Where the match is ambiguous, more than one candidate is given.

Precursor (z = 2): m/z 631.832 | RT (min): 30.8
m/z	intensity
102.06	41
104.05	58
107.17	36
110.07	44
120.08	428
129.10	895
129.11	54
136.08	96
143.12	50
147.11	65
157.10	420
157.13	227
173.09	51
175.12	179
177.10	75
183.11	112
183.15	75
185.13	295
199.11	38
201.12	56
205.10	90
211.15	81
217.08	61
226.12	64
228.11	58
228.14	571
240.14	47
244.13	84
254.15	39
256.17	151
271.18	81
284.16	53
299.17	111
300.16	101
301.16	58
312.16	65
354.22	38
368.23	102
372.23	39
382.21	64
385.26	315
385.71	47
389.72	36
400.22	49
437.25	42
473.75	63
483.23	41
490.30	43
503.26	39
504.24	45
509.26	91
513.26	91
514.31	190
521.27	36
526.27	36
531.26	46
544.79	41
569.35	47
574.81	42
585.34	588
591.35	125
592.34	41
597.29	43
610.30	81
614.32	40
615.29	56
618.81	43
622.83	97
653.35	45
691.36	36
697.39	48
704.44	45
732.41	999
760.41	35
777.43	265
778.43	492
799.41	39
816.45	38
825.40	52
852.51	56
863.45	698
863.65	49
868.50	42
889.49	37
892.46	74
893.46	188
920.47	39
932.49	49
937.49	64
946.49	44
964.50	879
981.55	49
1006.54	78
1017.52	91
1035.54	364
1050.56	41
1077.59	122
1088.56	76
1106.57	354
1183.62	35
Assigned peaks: 175.12 y1, 385.26 y3, 514.31 y4, 585.34 y5, 732.41 y6, 863.45 y7, 964.50 y8, 1035.54 y9, 1106.57 y10, 157.10 b2, 228.14 b3, 299.17 b4, 400.22 b5, 531.26 b6, 271.18 y2-NH3, 368.23 y3-NH3, 946.49 y8-H2O, 473.75 y8-H2O 2+, 1017.52 y9-H2O, 509.26 y9-H2O 2+, 544.79 y10-H2O 2+, 382.21 b5-H2O, 513.26 b6-H2O, 129.10 a2, 372.23 a5, 622.83 precursor-H2O 2+, 173.09 internal AT, 183.15 internal PL-CO, 211.15 internal PL, 226.12 internal AAT-H2O, 244.13 internal AAT, 102.06 E immonium, 104.05 M immonium, 120.08 F immonium, 129.11 R immonium
Best match: GVAATMFAEPLR (confident)
PTMs: none
Molecular formula: C56H91N15O16S
Share of listed intensity explained: 63%
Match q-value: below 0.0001
Neutral mass: 1261.649 Da
Residues whose order the peaks leave open: G1-V2, P10-L11

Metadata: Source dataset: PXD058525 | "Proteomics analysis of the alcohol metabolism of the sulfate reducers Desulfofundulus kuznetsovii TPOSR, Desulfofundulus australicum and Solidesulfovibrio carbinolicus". Experimental condition: material: cells; genotype: wild type; treatment: electron donor: methanol; dose: 20 mM; medium: sulfate basal medium with cobalt and vitamin B12; time: mid-exponential phase. Proteins were cut into peptides with trypsin. The measurements used Orbitrap Exploris 480 as the mass spectrometer and HCD for fragmentation.